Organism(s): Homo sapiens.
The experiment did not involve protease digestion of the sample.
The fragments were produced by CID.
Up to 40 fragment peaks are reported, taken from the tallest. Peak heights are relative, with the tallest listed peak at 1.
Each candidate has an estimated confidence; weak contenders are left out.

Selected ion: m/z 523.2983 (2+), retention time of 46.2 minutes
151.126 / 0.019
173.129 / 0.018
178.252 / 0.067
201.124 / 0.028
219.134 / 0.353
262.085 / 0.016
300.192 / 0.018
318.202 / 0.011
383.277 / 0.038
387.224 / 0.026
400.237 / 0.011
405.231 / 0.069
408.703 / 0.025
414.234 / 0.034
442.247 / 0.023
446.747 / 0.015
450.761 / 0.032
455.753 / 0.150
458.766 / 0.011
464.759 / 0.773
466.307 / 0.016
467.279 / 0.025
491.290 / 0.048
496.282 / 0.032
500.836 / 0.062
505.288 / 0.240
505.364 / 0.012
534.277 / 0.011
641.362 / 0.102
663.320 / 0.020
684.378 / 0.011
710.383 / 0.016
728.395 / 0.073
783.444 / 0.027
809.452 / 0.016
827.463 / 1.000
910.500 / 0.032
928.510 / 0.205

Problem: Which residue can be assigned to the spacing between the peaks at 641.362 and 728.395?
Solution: Peak-to-peak difference 87.033; matches serine (S), residue mass 87.032.

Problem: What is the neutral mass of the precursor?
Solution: 1044.582 Da, from (m/z − 1.00728) × 2.

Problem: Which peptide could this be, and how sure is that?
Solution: {"RLIEESVTV": 0.99}

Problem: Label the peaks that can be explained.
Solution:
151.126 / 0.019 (?)
173.129 / 0.018 (?)
178.252 / 0.067 (?)
201.124 / 0.028 (y2-H2O)
219.134 / 0.353 (y2)
262.085 / 0.016 (?)
300.192 / 0.018 (y3-H2O)
318.202 / 0.011 (y3)
383.277 / 0.038 (b3)
387.224 / 0.026 (y4-H2O)
400.237 / 0.011 (?)
405.231 / 0.069 (y4)
408.703 / 0.025 (?)
414.234 / 0.034 (b7++)
442.247 / 0.023 (?)
446.747 / 0.015 (?)
450.761 / 0.032 (?)
455.753 / 0.150 (b8-H2O++)
458.766 / 0.011 (?)
464.759 / 0.773 (b8++)
466.307 / 0.016 (?)
467.279 / 0.025 (?)
491.290 / 0.048 (?)
496.282 / 0.032 (?)
500.836 / 0.062 (?)
505.288 / 0.240 (?)
505.364 / 0.012 (?)
534.277 / 0.011 (y5)
641.362 / 0.102 (b5)
663.320 / 0.020 (y6)
684.378 / 0.011 (?)
710.383 / 0.016 (b6-H2O)
728.395 / 0.073 (b6)
783.444 / 0.027 (?)
809.452 / 0.016 (b7-H2O)
827.463 / 1.000 (b7)
910.500 / 0.032 (b8-H2O)
928.510 / 0.205 (b8)

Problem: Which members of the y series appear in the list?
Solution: y2, y3, y4, y5 and y6.

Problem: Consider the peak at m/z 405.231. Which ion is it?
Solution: Peak at m/z 405.231, assigned y4: the last 4 residues (SVTV), charge 1+.

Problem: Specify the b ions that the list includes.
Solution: b3, b5, b6, b7 and b8.

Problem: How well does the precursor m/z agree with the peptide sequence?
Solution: The error is +0.5 ppm, given a calculated m/z of 523.2980.